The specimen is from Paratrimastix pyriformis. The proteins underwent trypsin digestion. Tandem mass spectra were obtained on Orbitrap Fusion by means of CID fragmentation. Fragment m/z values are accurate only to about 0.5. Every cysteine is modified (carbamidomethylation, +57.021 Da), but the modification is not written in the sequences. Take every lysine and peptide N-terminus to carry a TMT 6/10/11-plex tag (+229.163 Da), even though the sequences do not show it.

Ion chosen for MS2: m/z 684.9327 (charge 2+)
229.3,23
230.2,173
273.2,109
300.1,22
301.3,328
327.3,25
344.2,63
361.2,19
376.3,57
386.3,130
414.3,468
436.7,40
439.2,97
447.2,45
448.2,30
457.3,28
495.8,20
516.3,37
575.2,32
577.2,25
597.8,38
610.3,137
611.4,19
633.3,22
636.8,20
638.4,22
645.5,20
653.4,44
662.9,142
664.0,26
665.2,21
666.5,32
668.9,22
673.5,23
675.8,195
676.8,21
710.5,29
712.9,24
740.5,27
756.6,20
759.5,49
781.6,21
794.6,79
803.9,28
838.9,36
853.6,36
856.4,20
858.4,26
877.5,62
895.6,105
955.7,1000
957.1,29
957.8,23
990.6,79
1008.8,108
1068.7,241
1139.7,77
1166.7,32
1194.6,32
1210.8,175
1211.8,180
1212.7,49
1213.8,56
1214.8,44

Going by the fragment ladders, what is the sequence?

Precursor m/z 684.9327, charge 2+, neutral mass 1367.851 Da.

Here is the y series, read from the C-terminus and starting from water plus a proton (19.018):
y2 361.2: +342.2 = a mass that would fit R + W
y? 759.5: +398.3 = a stretch that the mass alone does not identify
y? 955.7: +196.2 = a mass that would fit P + V
y? 1068.7: +113.0 = L/I
Gap between the last y ion and the whole peptide (MH+): 300.2 = A with the terminal +229.16

b series (read from the N-terminus; start 1.007, a proton):
b1 301.3: +300.3 = A with the terminal +229.16
b2 414.3: +113.0 = L/I
b4 610.3: +196.0 = a mass that would fit P + V
b6 794.6: +184.3 = a mass that would fit A + L/I, or P + S
b7 895.6: +101.0 = T
b8 1008.8: +113.2 = L/I
b9 1194.6: +185.8 = W
From the end of the b ladder to the whole peptide (MH+, less water): 156.2 = R

From these steps alone: AL[gap 196.0][gap 184.3]TLWR. Any L could be I.

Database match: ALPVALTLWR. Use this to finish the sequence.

- PV: calculated 196.121, observed 196.0
- AL: calculated 184.121, observed 184.3
The whole peptide comes to 1367.849 Da, against 1367.851 measured.

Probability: 0.99
Ion assignments: a1 273.2; b1 301.3; y2-NH3 344.2; y2 361.2; a2 386.3; b2 414.3; y3-NH3 457.3; b4 610.3; b4 isotope 611.4; a5 653.4; p-H2O^2 675.8; y6 759.5; b6 794.6; b7 895.6; y8 955.7; b8-H2O 990.6; b8 1008.8; y9 1068.7; b9 1194.6